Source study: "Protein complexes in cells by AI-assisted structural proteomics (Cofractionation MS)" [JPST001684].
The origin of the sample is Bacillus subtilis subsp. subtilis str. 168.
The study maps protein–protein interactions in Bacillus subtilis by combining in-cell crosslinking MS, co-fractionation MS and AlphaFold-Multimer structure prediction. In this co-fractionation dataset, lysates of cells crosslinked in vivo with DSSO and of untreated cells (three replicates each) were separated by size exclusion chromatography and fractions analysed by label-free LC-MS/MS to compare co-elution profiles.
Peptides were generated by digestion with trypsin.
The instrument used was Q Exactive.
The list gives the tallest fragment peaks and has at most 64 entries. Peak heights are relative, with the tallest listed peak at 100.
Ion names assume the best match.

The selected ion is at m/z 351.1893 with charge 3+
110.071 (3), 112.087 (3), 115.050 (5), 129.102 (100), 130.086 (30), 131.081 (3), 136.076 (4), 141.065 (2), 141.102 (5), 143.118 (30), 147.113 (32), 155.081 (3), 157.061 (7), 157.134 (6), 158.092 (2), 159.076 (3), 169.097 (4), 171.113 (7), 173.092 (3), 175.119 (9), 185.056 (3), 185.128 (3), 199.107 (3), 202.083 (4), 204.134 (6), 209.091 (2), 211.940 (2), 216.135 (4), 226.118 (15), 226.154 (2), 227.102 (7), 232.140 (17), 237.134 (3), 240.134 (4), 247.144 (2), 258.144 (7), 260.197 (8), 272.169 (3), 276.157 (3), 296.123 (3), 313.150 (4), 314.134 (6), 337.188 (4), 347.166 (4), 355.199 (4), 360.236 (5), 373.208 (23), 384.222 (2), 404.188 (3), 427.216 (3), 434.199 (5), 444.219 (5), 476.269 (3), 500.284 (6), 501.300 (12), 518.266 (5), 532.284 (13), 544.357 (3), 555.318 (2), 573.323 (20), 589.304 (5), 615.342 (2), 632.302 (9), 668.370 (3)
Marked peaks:
232.140 y2
632.302 y6
175.119 y1
500.284 b4-NH3
434.199 y4
347.166 y3
136.076 imm. Y
112.087 imm. R-NH3
158.092 y1-NH3
209.091 y4-NH3++
Sequences that fit:
1. KYKPTSN(deam)GR (0.80)
2. another sequence or form (0.20)
Measured neutral mass: 1050.546 Da